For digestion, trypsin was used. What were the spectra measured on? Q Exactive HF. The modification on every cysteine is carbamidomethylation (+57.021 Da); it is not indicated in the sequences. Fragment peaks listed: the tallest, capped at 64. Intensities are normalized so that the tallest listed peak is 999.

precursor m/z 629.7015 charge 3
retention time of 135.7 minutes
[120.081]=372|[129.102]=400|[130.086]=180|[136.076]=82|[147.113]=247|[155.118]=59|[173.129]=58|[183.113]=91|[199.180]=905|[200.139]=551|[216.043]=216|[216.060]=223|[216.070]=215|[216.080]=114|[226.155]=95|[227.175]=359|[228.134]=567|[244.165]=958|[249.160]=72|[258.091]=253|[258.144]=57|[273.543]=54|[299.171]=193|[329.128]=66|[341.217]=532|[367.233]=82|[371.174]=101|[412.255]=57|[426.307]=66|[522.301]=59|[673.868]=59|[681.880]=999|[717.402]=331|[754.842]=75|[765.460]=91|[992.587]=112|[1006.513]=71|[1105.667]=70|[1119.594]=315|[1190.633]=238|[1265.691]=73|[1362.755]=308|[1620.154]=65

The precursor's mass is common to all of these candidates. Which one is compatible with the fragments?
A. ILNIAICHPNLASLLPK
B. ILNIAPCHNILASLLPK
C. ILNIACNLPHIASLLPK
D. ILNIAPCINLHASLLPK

The answer is D.

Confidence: high
Peak labels: y12^2+ = 681.880 | y2 = 244.165 | a2 = 199.180 | internal LN = 228.134 | internal LN-CO = 200.139 | b3 = 341.217 | y1-H2O = 129.102 | b2 = 227.175 | y13^2+ = 717.402 | y12 = 1362.755 | internal PC = 258.091 | y1 = 147.113 | internal NIA = 299.171 | y1-NH3 = 130.086 | y9 = 992.587 | internal PCI = 371.174 | y2-H2O = 226.155 | y7 = 765.460 | y11 = 1265.691 | y10 = 1105.667 | internal APC = 329.128 | internal LNIA = 412.255